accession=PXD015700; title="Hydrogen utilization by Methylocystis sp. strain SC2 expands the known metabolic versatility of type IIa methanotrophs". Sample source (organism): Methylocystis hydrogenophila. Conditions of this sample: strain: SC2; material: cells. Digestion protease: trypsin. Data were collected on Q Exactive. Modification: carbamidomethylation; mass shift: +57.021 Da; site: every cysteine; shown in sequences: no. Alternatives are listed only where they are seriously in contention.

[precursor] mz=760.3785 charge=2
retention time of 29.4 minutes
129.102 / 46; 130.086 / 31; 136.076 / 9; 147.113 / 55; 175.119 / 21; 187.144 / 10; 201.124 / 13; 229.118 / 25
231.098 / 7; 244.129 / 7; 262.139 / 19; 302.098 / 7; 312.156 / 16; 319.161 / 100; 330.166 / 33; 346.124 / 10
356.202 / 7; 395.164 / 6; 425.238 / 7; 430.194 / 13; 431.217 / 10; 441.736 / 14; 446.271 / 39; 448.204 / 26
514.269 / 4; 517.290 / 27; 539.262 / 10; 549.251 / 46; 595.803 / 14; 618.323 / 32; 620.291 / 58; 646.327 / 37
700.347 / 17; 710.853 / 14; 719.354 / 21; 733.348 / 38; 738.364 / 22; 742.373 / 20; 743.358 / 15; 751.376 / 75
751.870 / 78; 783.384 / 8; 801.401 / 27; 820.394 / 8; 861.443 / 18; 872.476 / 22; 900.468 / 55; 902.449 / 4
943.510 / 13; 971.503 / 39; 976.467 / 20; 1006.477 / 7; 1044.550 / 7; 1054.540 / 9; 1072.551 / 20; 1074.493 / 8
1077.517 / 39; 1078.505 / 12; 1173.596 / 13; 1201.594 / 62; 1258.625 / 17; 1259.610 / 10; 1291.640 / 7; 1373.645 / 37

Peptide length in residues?
A total of 14 residues.

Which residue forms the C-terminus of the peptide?
K, lysine.

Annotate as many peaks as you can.
147.113: y1, 262.139: y2, 319.161: y3, 448.204: y4, 549.251: y5, 620.291: y6, 719.354: y7, 820.394: y8, 1006.477: y9, 356.202: b3, 514.269: b5, 700.347: b6, 801.401: b7, 900.468: b8, 971.503: b9, 1072.551: b10, 1201.594: b11, 1258.625: b12, 1373.645: b13, 129.102: y1-H2O, 130.086: y1-NH3, 244.129: y2-H2O, 430.194: y4-H2O, 783.384: b7-H2O, 441.736: b8-H2O++, 1054.540: b10-H2O, 872.476: a8, 943.510: a9, 1044.550: a10, 1173.596: a11, 751.376: precursor-H2O++, 751.870: precursor-NH3++, 201.124: internal TV, 231.098: internal TE, 302.098: internal EGD

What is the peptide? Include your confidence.
RAQGTWTVATEGDK - 99%